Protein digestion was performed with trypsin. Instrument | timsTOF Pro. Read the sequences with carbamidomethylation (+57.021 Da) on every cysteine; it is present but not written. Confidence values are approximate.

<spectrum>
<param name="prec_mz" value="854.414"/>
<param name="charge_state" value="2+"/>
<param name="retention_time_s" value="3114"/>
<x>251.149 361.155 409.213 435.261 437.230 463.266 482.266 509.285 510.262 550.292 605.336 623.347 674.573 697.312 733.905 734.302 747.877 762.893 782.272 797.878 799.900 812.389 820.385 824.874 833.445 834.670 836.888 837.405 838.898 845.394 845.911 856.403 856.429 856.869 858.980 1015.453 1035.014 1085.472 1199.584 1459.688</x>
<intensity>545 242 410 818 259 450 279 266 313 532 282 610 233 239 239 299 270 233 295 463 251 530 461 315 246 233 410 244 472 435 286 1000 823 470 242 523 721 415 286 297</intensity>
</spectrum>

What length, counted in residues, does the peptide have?
Residues: 15.

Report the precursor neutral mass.
Neutral mass = 2 × (m/z − 1.00728) = 1706.813 Da.

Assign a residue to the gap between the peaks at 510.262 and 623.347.
The separation is 113.085, consistent with leucine or isoleucine (L/I) at residue mass 113.084.

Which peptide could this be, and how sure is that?
1. LHGTTLASDFN[Deamidated]DFIR - firm

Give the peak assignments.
[(251.149, "b(2)+"), (409.213, "b(4)+"), (435.261, "y(3)+"), (482.266, "a(5)+"), (510.262, "b(5)+"), (550.292, "y(4)+"), (605.336, "b(6)-H2O+"), (623.347, "b(6)+"), (797.878, "y(14)++"), (812.389, "y(6)+"), (845.394, "precursor-H2O++"), (845.911, "precursor-NH3++"), (1085.472, "y(9)+")]

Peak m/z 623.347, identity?
Identity of m/z 623.347: b(6)+ - the first 6 residues (LHGTTL), charge 1+.

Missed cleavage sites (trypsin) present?
There are none.

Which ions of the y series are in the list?
y3, y4, y6, y9 and y14.

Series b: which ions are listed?
b2, b4, b5 and b6.